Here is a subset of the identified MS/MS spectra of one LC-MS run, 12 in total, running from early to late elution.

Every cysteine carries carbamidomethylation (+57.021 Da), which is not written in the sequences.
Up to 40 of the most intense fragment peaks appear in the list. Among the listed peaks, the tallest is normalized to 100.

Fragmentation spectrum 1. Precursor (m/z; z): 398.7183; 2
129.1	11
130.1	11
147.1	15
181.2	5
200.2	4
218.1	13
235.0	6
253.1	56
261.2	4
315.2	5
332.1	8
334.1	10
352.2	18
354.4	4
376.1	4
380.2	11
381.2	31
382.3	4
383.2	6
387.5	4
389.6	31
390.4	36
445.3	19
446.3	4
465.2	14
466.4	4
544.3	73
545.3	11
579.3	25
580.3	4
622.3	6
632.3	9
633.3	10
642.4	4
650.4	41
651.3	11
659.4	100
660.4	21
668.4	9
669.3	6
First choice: HDVLNAK
Confidence in the match: confident, 99%
Alternatives: none
Modified residues: none
Error: -2.3 ppm
Share of listed intensity explained: 80%
Peak labels:
659.4: y6
544.3: y5
253.1: b2
650.4: b6
389.6: precursor-H2O^2
579.3: b5
660.4: y6 iso1
445.3: y4
352.2: b3
147.1: y1
465.2: b4
218.1: y2
129.1: y1-H2O
545.3: y5 iso1
651.3: b6 iso1
633.3: b6-NH3
334.1: b3-H2O
632.3: b6-H2O
332.1: y3
235.0: b2-H2O
622.3: a6
315.2: y3-NH3
580.3: b5 iso1
466.4: b4 iso1
200.2: y2-H2O
642.4: y6-NH3
446.3: y4 iso1

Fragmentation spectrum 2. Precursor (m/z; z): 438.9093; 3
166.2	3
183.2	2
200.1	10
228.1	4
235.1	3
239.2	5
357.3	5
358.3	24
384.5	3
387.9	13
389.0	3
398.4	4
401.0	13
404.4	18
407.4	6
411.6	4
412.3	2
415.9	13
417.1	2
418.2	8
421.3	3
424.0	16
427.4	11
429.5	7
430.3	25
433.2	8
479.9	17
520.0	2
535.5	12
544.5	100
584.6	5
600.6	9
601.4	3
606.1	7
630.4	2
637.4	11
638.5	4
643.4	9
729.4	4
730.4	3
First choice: NIEKDAALERR
Confidence in the match: confident, 99%
Alternatives: none
Modified residues: none
Error: +0.7 ppm
Share of listed intensity explained: 48%
Peak labels:
544.5: y9^2
358.3: y6^2
479.9: y8^2
415.9: y7^2
401.0: y10^3
535.5: y9-H2O^2
200.1: a2
228.1: b2
166.2: y2^2

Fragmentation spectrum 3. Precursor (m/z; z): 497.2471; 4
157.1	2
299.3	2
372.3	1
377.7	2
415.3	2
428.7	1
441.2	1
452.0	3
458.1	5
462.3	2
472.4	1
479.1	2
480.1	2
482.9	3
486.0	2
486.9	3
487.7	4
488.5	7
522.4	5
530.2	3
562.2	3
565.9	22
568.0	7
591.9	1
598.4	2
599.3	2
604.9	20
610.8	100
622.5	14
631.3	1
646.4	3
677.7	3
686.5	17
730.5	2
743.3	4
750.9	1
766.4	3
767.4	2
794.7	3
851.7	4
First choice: GVGANSEQLSAMNHDSLKK
Confidence in the match: confident, 99%
Alternatives: none
Modified residues: none
Error: -2.2 ppm
Share of listed intensity explained: 72%
Peak labels:
610.8: y17^3
565.9: y10^2
604.9: y17-H2O^3
686.5: y12^2
622.5: y11^2
522.4: y9^2
851.7: y15^2
743.3: b8
486.9: y8^2
794.7: y14^2
530.2: y14^3

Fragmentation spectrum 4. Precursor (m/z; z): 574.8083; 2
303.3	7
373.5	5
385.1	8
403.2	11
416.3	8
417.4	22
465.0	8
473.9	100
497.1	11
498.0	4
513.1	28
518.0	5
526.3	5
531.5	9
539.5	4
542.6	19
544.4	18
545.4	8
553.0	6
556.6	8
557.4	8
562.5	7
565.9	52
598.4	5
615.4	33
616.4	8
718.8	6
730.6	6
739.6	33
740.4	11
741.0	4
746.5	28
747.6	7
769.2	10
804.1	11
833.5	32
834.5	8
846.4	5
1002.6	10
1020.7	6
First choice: SDLSMAQLRK
Confidence in the match: confident, 99%
Alternatives: none
Modified residues: none
Error: +0.1 ppm
Share of listed intensity explained: 66%
Peak labels:
473.9: y8^2
565.9: precursor-H2O^2
615.4: y5
833.5: y7
746.5: y6
417.4: y7^2
544.4: y4
403.2: b4
1002.6: b9
531.5: y9^2
616.4: y5 iso1
416.3: y3
385.1: b4-H2O
545.4: y4 iso1
834.5: y7 iso1
747.6: y6 iso1
303.3: y2
598.4: y5-NH3
846.4: b8
526.3: y4-H2O

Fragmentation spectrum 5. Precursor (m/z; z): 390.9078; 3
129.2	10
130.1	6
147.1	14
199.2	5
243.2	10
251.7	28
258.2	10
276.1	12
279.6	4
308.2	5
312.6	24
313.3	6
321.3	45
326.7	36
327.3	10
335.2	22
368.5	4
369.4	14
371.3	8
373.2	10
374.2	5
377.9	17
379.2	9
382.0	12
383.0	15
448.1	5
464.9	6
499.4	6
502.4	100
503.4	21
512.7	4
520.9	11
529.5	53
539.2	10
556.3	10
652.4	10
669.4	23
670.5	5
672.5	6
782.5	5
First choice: LKEQGLIIEK
Confidence in the match: confident, 99%
Alternatives: none
Modified residues: none
Error: -0.3 ppm
Share of listed intensity explained: 60%
Peak labels:
502.4: y4
529.5: y9^2
326.7: b6-H2O^2 or b6-NH3^2
251.7: y4^2
669.4: b6
335.2: b6^2
503.4: y4 iso1
147.1: y1
276.1: y2
258.2: y2-H2O
129.2: y1-H2O
556.3: b5
672.5: y6
499.4: b4
308.2: y5^2
670.5: b6 iso1
782.5: b7
512.7: b9^2

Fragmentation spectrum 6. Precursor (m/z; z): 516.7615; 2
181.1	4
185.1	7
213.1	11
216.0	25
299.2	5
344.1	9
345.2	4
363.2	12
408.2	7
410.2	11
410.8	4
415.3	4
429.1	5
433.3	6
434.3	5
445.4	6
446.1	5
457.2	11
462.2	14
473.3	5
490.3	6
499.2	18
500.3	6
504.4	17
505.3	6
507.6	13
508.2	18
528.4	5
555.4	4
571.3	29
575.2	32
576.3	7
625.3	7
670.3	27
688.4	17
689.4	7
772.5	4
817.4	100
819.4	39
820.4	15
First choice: SQFVYFNK
Confidence in the match: confident, 99%
Alternatives: none
Modified residues: none
Error: +0.8 ppm
Share of listed intensity explained: 45%
Peak labels:
817.4: y6
571.3: y4
670.3: y5
216.0: b2
462.2: b4
507.6: precursor-H2O^2
363.2: b3
408.2: y3
625.3: b5
473.3: y7^2
772.5: b6

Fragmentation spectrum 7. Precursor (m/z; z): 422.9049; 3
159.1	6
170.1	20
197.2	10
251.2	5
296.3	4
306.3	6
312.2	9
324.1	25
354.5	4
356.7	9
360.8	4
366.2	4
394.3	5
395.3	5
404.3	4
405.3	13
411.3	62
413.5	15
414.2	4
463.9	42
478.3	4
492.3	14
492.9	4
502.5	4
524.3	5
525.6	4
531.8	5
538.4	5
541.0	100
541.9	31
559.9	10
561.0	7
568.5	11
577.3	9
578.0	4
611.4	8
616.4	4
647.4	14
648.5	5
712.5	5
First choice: WPGTITSIVHR
Confidence in the match: confident, 99%
Alternatives: none
Modified residues: none
Error: +3.8 ppm
Share of listed intensity explained: 56%
Peak labels:
541.0: y10^2
411.3: y3
463.9: y8^2
413.5: y7^2
492.3: y9^2
356.7: y6^2
312.2: y2
611.4: y5
306.3: y5^2
712.5: y6
394.3: y3-NH3
524.3: y4
478.3: b9^2

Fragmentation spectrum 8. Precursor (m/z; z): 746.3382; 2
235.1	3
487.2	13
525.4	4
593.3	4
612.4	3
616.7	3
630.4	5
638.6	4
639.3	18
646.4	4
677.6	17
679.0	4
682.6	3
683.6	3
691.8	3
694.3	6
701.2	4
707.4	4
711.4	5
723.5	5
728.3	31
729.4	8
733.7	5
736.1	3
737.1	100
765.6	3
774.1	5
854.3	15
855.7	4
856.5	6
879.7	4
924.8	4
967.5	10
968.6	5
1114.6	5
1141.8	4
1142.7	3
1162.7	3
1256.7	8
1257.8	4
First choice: TIYFICTGNSCR
Confidence in the match: confident, 99%
Alternatives: none
Modified residues: only the fixed ones
Error: -1.9 ppm
Share of listed intensity explained: 48%
Peak labels:
737.1: precursor-H2O^2
639.3: y10^2
854.3: y7
967.5: y8
694.3: y6
1114.6: y9
968.6: y8 iso1
593.3: y5
525.4: b4

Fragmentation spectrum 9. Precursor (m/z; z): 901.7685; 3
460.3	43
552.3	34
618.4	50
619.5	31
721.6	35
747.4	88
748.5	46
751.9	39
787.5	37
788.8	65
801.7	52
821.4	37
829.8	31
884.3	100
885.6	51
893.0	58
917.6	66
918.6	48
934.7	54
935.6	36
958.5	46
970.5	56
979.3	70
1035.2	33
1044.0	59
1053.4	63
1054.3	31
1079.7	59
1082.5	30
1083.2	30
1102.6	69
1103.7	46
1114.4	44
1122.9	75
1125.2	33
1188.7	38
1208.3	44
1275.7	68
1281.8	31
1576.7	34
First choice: HIDTAQSYLNETEVGQGIEASGIDR
Confidence in the match: fairly confident, 90%
Alternatives: none
Modified residues: none
Error: +2.0 ppm
Share of listed intensity explained: 35%
Peak labels:
747.4: y7
1122.9: b21^2
979.3: b18^2
1102.6: y11
917.6: y9
801.7: b14^2
618.4: y6
918.6: y9 iso1
1103.7: y11 iso1
748.5: y7 iso1
460.3: y4
751.9: b13^2

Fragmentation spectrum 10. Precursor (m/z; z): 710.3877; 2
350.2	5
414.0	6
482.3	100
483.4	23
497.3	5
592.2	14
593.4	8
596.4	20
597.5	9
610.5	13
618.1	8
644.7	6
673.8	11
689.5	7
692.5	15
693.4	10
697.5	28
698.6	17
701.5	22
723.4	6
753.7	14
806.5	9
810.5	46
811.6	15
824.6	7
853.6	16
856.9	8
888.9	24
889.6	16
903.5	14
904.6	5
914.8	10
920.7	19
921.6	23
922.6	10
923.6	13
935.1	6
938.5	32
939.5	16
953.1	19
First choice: SFDFILTNPPIR
Confidence in the match: confident, 99%
Alternatives: none
Modified residues: none
Error: +3.6 ppm
Share of listed intensity explained: 57%
Peak labels:
482.3: y4
810.5: y7
938.5: b8
697.5: y6
483.4: y4 iso1
701.5: precursor-H2O^2
596.4: y5
939.5: b8 iso1
811.6: y7 iso1
592.2: b5-H2O
923.6: y8
806.5: b7-H2O
597.5: y5 iso1
824.6: b7
723.4: b6
497.3: b4
350.2: b3

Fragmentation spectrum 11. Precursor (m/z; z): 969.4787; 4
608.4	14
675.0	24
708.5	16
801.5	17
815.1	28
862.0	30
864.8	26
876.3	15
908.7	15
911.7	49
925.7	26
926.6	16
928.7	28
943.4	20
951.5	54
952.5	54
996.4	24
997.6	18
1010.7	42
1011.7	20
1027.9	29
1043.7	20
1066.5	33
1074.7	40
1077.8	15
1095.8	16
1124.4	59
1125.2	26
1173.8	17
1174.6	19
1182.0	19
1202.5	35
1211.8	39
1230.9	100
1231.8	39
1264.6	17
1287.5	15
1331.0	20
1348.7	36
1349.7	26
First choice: DKIDEAKNEGDSIGGVVQVVVENMPVGVGSYVHYDR
Confidence in the match: fairly confident, 90%
Alternatives: none
Modified residues: none
Error: +0.4 ppm
Share of listed intensity explained: 62%
Peak labels:
1230.9: y23^2
1124.4: y20^2
911.7: y16^2
1010.7: y18^2
1074.7: y19^2
1348.7: y12
1202.5: y22^2
862.0: y15^2
1027.9: b20^2
815.1: b16^2 or y23-H2O^3
928.7: b18^2
1349.7: y12 iso1
864.8: b17^2
996.4: y8
675.0: y12^2
1331.0: y25^2
1043.7: b9
997.6: y8 iso1
1173.8: y21^2 or y33^3
708.5: b13^2
908.7: b26^3
1287.5: y24^2
608.4: b11^2

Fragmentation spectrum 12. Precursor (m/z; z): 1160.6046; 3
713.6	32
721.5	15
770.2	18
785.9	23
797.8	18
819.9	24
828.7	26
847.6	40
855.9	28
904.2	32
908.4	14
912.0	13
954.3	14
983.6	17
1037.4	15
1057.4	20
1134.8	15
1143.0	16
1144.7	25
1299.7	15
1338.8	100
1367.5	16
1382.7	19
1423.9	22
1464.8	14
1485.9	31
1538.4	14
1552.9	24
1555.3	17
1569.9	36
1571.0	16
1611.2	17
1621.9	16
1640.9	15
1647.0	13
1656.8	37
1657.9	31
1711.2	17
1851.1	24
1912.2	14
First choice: [Gln->pyro-Glu]-QKPFQLSASVEQVLATLSPTLNSPYDLYGTTK
Confidence in the match: fairly confident, 90%
Alternatives: none
Modified residues: cyclisation to pyroglutamate on the N-terminus
Error: +1.4 ppm
Share of listed intensity explained: 30%
Peak labels:
1656.8: y15
1569.9: y14
713.6: b13^2
1657.9: y15 iso1
1144.7: y10
1552.9: y14-NH3
1057.4: y9
770.2: b14^2
797.8: y7
1711.2: b16
1571.0: y14 iso1

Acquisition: Material from Staphylococcus aureus subsp. aureus str. Newman was analysed. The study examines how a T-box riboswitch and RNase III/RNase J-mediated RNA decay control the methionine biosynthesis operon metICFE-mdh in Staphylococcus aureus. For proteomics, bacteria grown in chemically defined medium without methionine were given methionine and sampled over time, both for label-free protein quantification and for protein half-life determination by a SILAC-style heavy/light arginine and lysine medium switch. Recorded for this sample: strain: Newman; material: cells; medium: chemically defined medium without methionine; treatment: methionine addition after methionine deprivation; dose: 10 mM methionine; time: 240 min after methionine addition; method: Orbitrap Elite, label-free. For digestion, trypsin was used. Fragmentation used: CID. Fragment m/z values are accurate only to about 0.5.